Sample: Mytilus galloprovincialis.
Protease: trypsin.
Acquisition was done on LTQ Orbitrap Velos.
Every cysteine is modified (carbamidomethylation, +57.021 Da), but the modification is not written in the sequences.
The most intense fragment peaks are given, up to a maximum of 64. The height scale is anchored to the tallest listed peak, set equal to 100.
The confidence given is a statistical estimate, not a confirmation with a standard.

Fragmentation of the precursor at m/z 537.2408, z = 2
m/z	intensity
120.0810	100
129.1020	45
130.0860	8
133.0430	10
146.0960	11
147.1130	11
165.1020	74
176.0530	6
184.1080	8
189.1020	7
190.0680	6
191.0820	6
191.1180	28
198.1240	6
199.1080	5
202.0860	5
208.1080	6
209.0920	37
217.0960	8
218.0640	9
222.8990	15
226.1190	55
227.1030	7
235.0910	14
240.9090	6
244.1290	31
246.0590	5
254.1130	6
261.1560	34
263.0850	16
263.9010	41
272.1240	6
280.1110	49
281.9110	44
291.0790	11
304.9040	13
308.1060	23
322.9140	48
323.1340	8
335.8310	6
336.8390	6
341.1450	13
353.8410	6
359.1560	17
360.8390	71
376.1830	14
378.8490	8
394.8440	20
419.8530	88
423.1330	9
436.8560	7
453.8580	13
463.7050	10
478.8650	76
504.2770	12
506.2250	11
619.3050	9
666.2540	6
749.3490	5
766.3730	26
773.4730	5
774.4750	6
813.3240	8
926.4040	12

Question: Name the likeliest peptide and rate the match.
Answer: FCFDKDNK - 99%

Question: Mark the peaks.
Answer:
120.0810 immonium F
280.1110 a2
129.1020 y1-H2O
261.1560 y2
244.1290 y2-NH3
766.3730 y6
308.1060 b2
359.1560 y3-NH3
376.1830 y3
926.4040 y7
504.2770 y4
506.2250 FDKD internal
147.1130 y1
463.7050 y7++
133.0430 immonium C(cam)
619.3050 y5
423.1330 CFD internal
813.3240 b6
130.0860 y1-NH3
749.3490 y6-NH3

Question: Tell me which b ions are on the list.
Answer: b2 and b6.

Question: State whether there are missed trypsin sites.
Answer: The number of missed sites is 1: after K5.

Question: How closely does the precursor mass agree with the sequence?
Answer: That is an error of +2.1 ppm, since the calculated m/z is 537.2397.